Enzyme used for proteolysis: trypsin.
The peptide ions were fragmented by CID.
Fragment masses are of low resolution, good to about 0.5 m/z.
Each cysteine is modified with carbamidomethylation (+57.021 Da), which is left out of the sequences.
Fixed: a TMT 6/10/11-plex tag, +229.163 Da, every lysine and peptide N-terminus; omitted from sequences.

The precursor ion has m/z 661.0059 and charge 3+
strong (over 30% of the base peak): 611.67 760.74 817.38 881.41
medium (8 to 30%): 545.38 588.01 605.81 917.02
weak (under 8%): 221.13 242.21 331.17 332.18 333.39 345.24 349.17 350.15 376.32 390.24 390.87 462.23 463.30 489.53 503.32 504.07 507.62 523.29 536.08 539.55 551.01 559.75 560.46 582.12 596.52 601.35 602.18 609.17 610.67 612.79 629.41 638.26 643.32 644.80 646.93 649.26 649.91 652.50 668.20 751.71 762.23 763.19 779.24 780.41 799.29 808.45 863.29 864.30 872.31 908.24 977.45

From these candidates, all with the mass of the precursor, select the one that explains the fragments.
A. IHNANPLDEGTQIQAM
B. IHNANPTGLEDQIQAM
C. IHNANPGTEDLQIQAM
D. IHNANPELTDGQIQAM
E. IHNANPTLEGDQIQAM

Answer D: IHNANPELTDGQIQAM. The b and y ions that match come to 9 for A, 11 for B, 10 for C, 16 for D and 14 for E.

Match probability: 99%
Fragment assignments: 881.41 [b14++], 817.38 [b13++], 760.74 [b12++], 610.67 [b9++], 559.75 [b8++], 349.17 [y3], 221.13 [y2], 503.32 [b7++], 331.17 [y3-H2O], 601.35 [b9-H2O++], 390.24 [b5++], 350.15 [y3 M+1]